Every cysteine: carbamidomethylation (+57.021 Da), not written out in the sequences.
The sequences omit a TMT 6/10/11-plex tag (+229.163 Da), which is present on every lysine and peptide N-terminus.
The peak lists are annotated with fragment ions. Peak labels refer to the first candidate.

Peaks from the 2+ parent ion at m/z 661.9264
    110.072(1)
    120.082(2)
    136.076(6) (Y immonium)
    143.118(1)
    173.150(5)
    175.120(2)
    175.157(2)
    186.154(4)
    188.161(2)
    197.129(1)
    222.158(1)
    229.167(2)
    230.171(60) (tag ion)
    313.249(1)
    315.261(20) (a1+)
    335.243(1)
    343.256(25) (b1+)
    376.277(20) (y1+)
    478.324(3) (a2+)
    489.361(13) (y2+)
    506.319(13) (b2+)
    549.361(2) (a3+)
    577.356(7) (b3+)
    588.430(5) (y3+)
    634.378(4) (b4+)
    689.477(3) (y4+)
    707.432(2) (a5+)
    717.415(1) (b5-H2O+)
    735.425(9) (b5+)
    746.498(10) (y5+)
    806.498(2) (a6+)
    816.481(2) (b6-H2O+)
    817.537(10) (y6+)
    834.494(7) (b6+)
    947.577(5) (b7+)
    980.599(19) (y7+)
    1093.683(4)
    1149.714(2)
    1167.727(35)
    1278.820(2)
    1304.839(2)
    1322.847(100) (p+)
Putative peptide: IYAGTVLK (confidence 99%)
Share of listed intensity explained: 83%; Protein match: Polyribonucleotide nucleotidyltransferase (pnp, Q0KCT4); Residues: 626-633; Organism: Cupriavidus necator; Residues the ladder does not order: none

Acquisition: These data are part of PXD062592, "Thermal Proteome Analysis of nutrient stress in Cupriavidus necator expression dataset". Source species: Cupriavidus necator H16. Conditions of this sample: strain: H16; material: cells. Proteins were subjected to digestion with trypsin. Spectrometer: Q Exactive. Peaks come from MaxQuant's processed lists, in which most multiply charged fragments are given as 1+.